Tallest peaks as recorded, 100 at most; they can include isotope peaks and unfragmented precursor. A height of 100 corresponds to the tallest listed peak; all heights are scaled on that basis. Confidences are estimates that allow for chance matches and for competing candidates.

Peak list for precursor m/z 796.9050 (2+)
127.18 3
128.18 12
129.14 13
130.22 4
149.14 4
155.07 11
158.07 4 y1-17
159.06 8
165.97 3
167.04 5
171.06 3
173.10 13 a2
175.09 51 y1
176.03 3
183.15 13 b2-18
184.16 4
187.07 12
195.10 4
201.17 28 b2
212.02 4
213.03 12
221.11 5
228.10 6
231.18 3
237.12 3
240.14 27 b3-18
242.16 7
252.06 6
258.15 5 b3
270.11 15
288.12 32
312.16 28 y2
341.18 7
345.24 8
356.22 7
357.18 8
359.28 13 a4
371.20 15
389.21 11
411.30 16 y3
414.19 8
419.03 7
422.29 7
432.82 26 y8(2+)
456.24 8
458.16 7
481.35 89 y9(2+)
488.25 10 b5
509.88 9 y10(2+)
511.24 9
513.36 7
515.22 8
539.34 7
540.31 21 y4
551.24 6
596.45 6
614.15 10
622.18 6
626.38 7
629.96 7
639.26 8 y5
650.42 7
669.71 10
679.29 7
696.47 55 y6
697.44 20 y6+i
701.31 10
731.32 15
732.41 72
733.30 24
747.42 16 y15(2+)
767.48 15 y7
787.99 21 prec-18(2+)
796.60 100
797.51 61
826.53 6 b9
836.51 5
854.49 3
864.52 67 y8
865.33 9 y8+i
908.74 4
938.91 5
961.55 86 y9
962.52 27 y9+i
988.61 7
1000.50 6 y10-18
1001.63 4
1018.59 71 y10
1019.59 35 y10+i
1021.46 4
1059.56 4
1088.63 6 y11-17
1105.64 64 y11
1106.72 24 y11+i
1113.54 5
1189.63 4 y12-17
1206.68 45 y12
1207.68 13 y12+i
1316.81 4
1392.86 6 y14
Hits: {"VTGETSGPPAGVEVHR": "secure"}
Mods: none; Precursor mass error: +0.0 ppm; Intensity explained: 58%; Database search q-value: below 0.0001; Protein match: Acetyltransferase, GNAT family (MSMEI_0973, I7FF19); Position in protein: 130-145; Species: Mycolicibacterium smegmatis; Measured neutral mass: 1591.795 Da; Order not fixed by the main ion series: none

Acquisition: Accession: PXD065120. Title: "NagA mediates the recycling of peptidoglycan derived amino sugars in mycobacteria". The sample was sourced from Mycolicibacterium smegmatis. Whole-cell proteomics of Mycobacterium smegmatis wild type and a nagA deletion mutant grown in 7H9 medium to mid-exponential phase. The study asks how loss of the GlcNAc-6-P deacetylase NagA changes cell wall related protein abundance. The sample: material: whole cells; medium: Middlebrook 7H9; time: mid-exponential phase (OD600 0.8); genotype: wild type. The enzyme used for digestion was trypsin. Measured on Orbitrap Fusion. Fragment m/z values are accurate only to about 0.5.